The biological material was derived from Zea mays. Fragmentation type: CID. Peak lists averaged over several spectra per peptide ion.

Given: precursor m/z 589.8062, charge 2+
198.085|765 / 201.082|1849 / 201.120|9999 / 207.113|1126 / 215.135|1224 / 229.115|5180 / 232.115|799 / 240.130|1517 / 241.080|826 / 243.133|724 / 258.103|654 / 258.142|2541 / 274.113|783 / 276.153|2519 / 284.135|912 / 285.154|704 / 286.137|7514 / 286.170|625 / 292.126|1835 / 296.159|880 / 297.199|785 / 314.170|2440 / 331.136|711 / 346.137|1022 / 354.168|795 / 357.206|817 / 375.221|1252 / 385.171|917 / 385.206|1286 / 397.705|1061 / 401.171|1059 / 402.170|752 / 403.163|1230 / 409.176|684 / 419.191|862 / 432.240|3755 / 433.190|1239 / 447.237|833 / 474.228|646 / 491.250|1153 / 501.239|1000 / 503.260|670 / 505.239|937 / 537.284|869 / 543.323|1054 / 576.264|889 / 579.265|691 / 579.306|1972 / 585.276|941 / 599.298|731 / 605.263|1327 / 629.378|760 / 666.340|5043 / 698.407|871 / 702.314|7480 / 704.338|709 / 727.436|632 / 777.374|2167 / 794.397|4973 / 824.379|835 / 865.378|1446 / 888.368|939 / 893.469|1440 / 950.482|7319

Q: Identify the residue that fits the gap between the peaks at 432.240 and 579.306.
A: With a residue mass of 147.068, phenylalanine (F) matches the gap of 147.066.

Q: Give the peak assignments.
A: 276.153 -> y2+ +EK; 375.221 -> y3+ +V; 432.240 -> y4+ +G; 579.306 -> y5+ +F; 666.340 -> y6+ +S; 794.397 -> y7+ +Q; 397.705 -> y7++; 893.469 -> y8+ +V; 447.237 -> y8++; 950.482 -> y9+ +G; 229.115 -> b2+ +DI; 286.137 -> b3+ +G; 385.206 -> b4+ +V; 357.206 -> y3-H2O+; 777.374 -> y7-NH3+; 201.120 -> a2+; 258.142 -> a3+; 274.113 -> SFG-H2O internal; 285.154 -> GVQ internal; 292.126 -> SFG internal

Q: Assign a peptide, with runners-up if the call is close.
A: DIGVQSFGVEK
How sure: 0.99
Could also be: none found

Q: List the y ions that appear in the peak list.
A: y2, y3, y4, y5, y6, y7, y8 and y9.

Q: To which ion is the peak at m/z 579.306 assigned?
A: The ion observed at m/z 579.306 is y5+. It represents the last 5 residues (FGVEK), charge 1+.

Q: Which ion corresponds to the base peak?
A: The ion at m/z 201.120 is a2+, corresponding to the first 2 residues (DI), charge 1+, minus CO.

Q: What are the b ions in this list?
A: b2, b3 and b4.